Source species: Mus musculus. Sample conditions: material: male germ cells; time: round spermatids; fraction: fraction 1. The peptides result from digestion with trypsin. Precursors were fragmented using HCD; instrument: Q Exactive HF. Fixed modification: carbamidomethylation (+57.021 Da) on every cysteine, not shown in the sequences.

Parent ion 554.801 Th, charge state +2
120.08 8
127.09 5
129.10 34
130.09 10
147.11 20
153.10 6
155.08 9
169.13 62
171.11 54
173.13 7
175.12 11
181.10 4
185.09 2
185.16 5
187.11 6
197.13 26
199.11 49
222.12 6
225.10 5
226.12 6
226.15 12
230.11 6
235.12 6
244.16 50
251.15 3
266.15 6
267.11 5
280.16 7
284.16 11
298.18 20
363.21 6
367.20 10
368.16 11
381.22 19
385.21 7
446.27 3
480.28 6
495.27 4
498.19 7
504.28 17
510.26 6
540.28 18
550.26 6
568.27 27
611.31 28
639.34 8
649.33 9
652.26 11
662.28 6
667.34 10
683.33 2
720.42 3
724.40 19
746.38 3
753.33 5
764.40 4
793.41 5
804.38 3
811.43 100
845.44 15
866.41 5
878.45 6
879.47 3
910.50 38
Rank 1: TPVSITEHPK
Confidence: 0.99
Elemental formula: C49H81N13O16
Bonds covered: 9 of 9
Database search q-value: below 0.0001
From protein: Cytoplasmic dynein 1 heavy chain 1 (Dync1h1, Q9JHU4)
Species: Mus musculus
Residues whose order the peaks leave open: none
Interpreted peaks: 147.11 -> y1, 244.16 -> y2, 381.22 -> y3, 510.26 -> y4, 611.31 -> y5, 724.40 -> y6, 811.43 -> y7, 910.50 -> y8, 504.28 -> y9^2+, 199.11 -> b2, 298.18 -> b3, 385.21 -> b4, 129.10 -> y1-18, 130.09 -> y1-17, 226.15 -> y2-18, 363.21 -> y3-18, 793.41 -> y7-18, 495.27 -> y9-18^2+, 181.10 -> b2-18, 280.16 -> b3-18, 367.20 -> b4-18, 480.28 -> b5-18, 171.11 -> a2, 169.13 -> int. PV-28, 187.11 -> int. VS, 197.13 -> int. PV, 235.12 -> int. HP, 266.15 -> int. PVS-18, 267.11 -> int. EH, 284.16 -> int. PVS, 368.16 -> int. TEH
Another precursor seems to contribute: HSASDPGPAPVVNSSSR [z=3] - 175.12 -> y1, 225.10 -> b2, 498.19 -> b5, 550.26 -> y5, 649.33 -> y6, 652.26 -> b7, 845.44 -> y8